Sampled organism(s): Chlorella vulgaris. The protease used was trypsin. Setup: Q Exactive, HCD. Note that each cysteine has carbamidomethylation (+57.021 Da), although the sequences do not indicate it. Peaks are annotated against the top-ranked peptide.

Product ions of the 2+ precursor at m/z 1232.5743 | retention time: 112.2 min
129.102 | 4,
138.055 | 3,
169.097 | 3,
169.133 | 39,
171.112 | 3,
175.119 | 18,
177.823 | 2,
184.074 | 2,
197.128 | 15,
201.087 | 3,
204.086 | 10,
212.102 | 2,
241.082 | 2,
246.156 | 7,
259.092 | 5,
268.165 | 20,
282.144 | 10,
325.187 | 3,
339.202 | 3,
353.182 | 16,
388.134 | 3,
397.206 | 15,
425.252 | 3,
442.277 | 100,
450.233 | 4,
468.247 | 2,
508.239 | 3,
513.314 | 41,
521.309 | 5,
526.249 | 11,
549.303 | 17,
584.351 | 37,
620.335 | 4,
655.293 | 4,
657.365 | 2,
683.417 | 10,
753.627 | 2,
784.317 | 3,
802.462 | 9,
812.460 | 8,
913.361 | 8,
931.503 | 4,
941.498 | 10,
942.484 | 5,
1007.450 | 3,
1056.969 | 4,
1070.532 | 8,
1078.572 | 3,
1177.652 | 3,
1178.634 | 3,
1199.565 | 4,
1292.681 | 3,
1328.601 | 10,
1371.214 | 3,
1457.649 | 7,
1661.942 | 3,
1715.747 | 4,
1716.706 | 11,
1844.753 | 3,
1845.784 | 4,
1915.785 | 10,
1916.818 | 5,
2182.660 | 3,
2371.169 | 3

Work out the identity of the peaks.
y1 (175.12), y2 (246.16), y4 (442.28), y5 (513.31), y6 (584.35), y7 (683.42), y8 (812.46), y9 (941.50), y10 (1070.53), y13 (1457.65), y15 (1715.75), b3 (282.14), b4 (353.18), b5 (450.23), b6 (549.30), b7 (620.34), b10 (1007.45), y4-NH3 (425.25), a4 (325.19), a6 (521.31), int AP (169.10), int PV-CO (169.13), int VA (171.11), int PV (197.13), int AE (201.09), int EE-H2O (241.08), int EE (259.09), int APV (268.17), int VAAP (339.20), int EEE (388.13), int PVAE (397.21), int PVAEE (526.25), int PVAEEE (655.29)

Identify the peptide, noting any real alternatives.
#1 (-17.03)-QVAAPVAEEEEEEEEEVAAPVAR, probability 0.99

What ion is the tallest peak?
That peak, m/z 442.277, is y4: the last 4 residues (PVAR), charge 1+.

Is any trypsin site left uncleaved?
No site was missed.

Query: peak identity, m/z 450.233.
The peak at m/z 450.233 is assigned to b5, which represents the first 5 residues (QVAAP), charge 1+.

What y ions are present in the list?
y1, y2, y4, y5, y6, y7, y8, y9, y10, y13 and y15.